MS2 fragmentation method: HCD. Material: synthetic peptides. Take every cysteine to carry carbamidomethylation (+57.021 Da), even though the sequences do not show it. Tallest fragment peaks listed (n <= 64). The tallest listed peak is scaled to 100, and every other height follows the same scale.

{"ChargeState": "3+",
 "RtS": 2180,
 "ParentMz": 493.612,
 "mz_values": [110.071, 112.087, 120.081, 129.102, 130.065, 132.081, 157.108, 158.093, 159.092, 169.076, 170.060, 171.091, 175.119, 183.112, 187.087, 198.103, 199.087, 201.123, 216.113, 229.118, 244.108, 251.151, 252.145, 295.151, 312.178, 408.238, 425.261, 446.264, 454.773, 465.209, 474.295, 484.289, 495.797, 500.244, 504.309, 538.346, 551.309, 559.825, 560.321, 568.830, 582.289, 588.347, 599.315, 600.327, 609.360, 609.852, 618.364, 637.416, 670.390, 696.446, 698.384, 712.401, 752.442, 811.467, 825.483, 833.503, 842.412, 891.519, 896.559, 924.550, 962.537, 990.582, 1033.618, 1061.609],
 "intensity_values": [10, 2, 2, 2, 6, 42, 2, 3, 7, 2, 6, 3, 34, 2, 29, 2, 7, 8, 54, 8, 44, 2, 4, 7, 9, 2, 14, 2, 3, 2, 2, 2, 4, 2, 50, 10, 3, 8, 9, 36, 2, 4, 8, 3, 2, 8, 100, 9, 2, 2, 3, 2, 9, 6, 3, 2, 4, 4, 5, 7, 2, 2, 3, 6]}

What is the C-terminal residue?
Arginine (R).

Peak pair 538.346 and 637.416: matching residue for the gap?
Difference 99.070, in line with valine (V) (residue mass 99.068).

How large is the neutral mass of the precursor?
1477.814 Da, obtained as 3 × (m/z − 1.00728).

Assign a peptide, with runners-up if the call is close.
GWVEVRDVIIHR
Confidence in the match: 99%
Also possible: -

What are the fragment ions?
175.119 → y1
312.178 → y2
425.261 → y3
538.346 → y4
637.416 → y5
752.442 → y6
454.773 → y7++
504.309 → y8++
568.830 → y9++
618.364 → y10++
244.108 → b2
842.412 → b7
157.108 → y1-H2O
158.093 → y1-NH3
295.151 → y2-NH3
408.238 → y3-NH3
891.519 → y7-NH3
446.264 → y7-NH3++
990.582 → y8-NH3
495.797 → y8-NH3++
559.825 → y9-H2O++
560.321 → y9-NH3++
609.360 → y10-H2O++
609.852 → y10-NH3++
216.113 → a2
201.123 → int. VE-CO
229.118 → int. VE
251.151 → int. IH
484.289 → int. VEVR
500.244 → int. EVRD
110.071 → immonium H
112.087 → immonium R-NH3
159.092 → immonium W